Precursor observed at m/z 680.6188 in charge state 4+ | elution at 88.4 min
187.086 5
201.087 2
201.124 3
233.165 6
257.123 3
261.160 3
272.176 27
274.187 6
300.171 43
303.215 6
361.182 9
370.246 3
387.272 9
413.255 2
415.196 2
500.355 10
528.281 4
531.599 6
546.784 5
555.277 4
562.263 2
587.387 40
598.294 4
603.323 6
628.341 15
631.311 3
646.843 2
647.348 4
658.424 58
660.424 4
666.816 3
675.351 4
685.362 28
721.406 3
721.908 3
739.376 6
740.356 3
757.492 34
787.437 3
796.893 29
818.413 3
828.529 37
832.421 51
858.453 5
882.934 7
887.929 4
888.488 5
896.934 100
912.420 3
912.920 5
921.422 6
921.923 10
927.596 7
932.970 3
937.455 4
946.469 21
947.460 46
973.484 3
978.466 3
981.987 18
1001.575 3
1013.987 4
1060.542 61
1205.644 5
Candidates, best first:
1. LFADRPASPHLSGQDAEVAVASLLVR - 0.99
Modified residues: none; Error: +0.3 ppm; Explained intensity: 60%; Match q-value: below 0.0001; Source protein: Co-chaperone DjlA N-terminal domain-containing protein (Pden_3707, A1B8D0); Species: Paracoccus denitrificans
Peaks accounted for:
* 274.187 = y2
* 387.272 = y3
* 500.355 = y4
* 587.387 = y5
* 658.424 = y6
* 757.492 = y7
* 828.529 = y8
* 927.596 = y9
* 261.160 = b2
* 603.323 = b5
* 858.453 = b8
* 546.784 = b10 2+
* 1205.644 = b11
* 646.843 = b12 2+
* 675.351 = b13 2+
* 739.376 = b14 2+
* 796.893 = b15 2+
* 531.599 = b15 3+
* 832.421 = b16 2+
* 555.277 = b16 3+
* 896.934 = b17 2+
* 598.294 = b17 3+
* 946.469 = b18 2+
* 631.311 = b18 3+
* 981.987 = b19 2+
* 370.246 = y3-NH3
* 887.929 = b17-H2O 2+
* 937.455 = b18-H2O 2+
* 973.484 = b19-NH3 2+
* 233.165 = a2
* 201.087 = int(AE)
* 201.124 = int(LS)

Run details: The specimen is from Paracoccus denitrificans SD1. The sample: material: cells. Protein cleavage by trypsin. The mass spectrometer used was Orbitrap Exploris 480, with HCD as the fragmentation method.